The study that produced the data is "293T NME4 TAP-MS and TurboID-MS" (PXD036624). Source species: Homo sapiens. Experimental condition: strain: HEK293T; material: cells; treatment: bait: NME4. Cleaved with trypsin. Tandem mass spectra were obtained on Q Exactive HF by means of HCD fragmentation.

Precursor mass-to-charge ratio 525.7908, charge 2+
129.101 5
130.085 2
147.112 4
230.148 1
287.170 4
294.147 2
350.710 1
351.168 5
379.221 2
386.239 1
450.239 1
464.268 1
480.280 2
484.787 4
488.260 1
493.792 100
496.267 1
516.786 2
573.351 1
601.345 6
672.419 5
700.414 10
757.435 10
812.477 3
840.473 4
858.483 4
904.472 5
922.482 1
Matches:
- [+26.0157]-RGFTLVGM[+15.9949]K - moderate, 65%
Neutral mass: 1049.567 Da
Ions assigned:
- y1, 147.112
- y2, 294.147
- y3, 351.168
- y4, 450.239
- b4, 488.260
- b5, 601.345
- b6, 700.414
- b6^2, 350.710
- b7, 757.435
- b7^2, 379.221
- b8, 904.472
- y1-H2O, 129.101
- y1-NH3, 130.085
- y2-CH4SO, 230.148
- y3-CH4SO, 287.170
- y4-CH4SO, 386.239
- b8-CH4SO, 840.473
- a5, 573.351
- a6, 672.419
- p-CH4SO^2, 493.792
- p-H2O^2, 516.786